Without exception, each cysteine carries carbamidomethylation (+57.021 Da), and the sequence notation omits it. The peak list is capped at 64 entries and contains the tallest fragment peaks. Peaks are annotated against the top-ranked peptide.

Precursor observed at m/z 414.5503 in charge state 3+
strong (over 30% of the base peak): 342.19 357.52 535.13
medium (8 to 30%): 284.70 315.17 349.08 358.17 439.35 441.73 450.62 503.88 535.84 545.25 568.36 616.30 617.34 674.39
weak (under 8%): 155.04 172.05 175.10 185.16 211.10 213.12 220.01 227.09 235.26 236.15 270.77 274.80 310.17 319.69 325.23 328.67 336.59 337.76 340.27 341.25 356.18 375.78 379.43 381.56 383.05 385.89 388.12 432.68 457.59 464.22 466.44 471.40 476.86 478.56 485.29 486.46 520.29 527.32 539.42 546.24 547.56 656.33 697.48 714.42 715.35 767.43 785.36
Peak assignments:
ion	m/z
y3 +PAK	315.17
y5 +ET	545.25
y6 +E	674.39
y6++	337.76
y8++ +PE	450.62
b4	342.19
b5 +P	439.35
b6 +E	568.36
b6++	284.70
b7++ +E	349.08
b9++ +ET	464.22
y5-H2O	527.32
y8-H2O++	441.73
b4-NH3	325.23
b10-H2O++	503.88
y5 13C	546.24
Possible peptides: {"KAAAPEEETPAK": "very high"}
Modified residues: none; Elemental formula: C53H88N14O20; Intensity explained: 34%; Bonds covered: 5 of 11; Source protein: Neurofilament heavy polypeptide (Nefh, P16884); Protein's organism: Rattus norvegicus; Residues the ladder does not order: K1-A4, E8-T9, P10-K12

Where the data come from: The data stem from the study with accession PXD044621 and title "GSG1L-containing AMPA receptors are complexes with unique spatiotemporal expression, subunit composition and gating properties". Sample source (organism): Rattus norvegicus. Recorded for this sample: material: brain membranes; extract: affinity purified protein complexes, in-gel tryptic digest. Protease: trypsin. The instrument used was LTQ Orbitrap Elite. The fragment scans are low resolution (about ±0.5 m/z).